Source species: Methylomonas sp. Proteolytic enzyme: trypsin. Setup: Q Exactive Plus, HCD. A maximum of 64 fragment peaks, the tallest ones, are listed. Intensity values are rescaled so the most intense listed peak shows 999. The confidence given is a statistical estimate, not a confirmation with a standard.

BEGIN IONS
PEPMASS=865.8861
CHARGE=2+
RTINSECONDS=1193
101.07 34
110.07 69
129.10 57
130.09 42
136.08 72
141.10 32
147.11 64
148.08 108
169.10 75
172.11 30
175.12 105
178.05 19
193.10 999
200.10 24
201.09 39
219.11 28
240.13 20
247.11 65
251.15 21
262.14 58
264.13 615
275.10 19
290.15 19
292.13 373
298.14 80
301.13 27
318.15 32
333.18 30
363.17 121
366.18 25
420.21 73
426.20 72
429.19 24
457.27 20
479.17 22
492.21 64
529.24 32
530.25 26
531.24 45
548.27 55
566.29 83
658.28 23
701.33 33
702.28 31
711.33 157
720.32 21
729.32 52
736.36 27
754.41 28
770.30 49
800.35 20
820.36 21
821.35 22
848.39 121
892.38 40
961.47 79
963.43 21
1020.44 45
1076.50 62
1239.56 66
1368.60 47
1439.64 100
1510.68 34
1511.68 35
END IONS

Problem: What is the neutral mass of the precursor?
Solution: 1729.758 Da. Working: subtract the proton mass 1.00728 from the m/z, then multiply by 2.

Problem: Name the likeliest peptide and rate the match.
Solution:
1) [+57.0215]-YAAEYDLHYQSADK (confidence 0.85)

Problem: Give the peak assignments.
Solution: 193.10 a1 | 264.13 a2 | 292.13 b2 | 711.33 y6 | 363.17 b3 | 848.39 y7 | 1439.64 y12 | 961.47 y8 | 420.21 y4 | 136.08 immonium Y | 110.07 immonium H | 1239.56 y10 | 147.11 y1 | 492.21 b4 | 1076.50 y9 | 262.14 y2 | 129.10 y1-H2O | 548.27 y5 | 770.30 b6 | 1368.60 y11 | 1020.44 b8 | 531.24 y5-NH3 | 130.09 y1-NH3 | 201.09 internal-AE | 1511.68 y13 isotope | 1510.68 y13 | 101.07 immonium Q | 529.24 internal-YDLH | 333.18 y3 | 301.13 internal-HY | 530.25 y5-H2O | 366.18 internal-DLH | 429.19 internal-HYQ | 479.17 internal-AEYD | 720.32 y12(2+) | 251.15 internal-LH

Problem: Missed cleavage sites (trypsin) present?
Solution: Missed cleavages: none.